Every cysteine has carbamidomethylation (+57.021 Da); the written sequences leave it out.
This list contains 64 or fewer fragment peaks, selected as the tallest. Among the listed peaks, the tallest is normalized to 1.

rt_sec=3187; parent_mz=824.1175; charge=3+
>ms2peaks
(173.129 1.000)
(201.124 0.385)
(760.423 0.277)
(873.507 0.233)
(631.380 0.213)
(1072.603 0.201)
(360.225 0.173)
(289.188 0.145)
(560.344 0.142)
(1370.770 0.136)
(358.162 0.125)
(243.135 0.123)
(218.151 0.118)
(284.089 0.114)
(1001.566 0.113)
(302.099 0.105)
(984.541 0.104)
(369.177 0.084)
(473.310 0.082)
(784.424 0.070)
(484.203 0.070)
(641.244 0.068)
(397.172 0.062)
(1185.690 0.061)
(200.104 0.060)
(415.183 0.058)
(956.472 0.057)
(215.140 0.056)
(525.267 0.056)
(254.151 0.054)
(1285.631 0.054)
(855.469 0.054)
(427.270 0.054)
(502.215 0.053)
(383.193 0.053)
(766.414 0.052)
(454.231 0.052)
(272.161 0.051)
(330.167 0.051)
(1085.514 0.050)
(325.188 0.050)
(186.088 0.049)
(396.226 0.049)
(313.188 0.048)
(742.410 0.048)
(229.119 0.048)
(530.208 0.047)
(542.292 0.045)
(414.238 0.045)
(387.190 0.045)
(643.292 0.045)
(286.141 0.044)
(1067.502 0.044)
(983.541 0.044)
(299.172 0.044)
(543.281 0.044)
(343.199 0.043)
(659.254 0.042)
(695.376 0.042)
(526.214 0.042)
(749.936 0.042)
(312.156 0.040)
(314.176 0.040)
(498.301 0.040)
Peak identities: 173.129 = a2, 186.088 = int GQ, 200.104 = int AQ, 201.124 = b2, 215.140 = int LE-CO, 218.151 = y2, 229.119 = int DL, 243.135 = int LE, 272.161 = y3-NH3, 284.089 = int EGD-H2O, 286.141 = int GDL, 289.188 = y3, 299.172 = int GQI, 302.099 = int EGD, 312.156 = b3-H2O, 313.188 = int QIA, 330.167 = b3, 343.199 = y4-NH3, 358.162 = int DLE, 360.225 = y4, 369.177 = b4-H2O, 387.190 = b4, 414.238 = int DLKG, 415.183 = int LEGD, 427.270 = int LKGQ, 473.310 = y5, 484.203 = b5-H2O, 502.215 = b5, 560.344 = y6, 631.380 = y7, 742.410 = y8-H2O, 749.936 = y15^2, 760.423 = y8, 873.507 = y9, 984.541 = y10-NH3, 1001.566 = y10, 1072.603 = y11, 1185.690 = y12, 1285.631 = b12, 1370.770 = y14
Best candidate: SLEGDLEDLKGQIAQLEASLAAAK 99%
Mods: none | Share of listed intensity explained: 80% | Bond coverage: 17 of 23 | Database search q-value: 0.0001 | Observed mass: 2469.331 Da

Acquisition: The study's record names Rattus norvegicus and Cavia porcellus. Sample details: run type: fraction series; material: cochlea (whole tissue); health: healthy; extract: SDS-PAGE in-gel trypsin digest; fraction: gel slice 4. Digestion was done with trypsin. Instrument used: Q Exactive. Fragmentation used: HCD.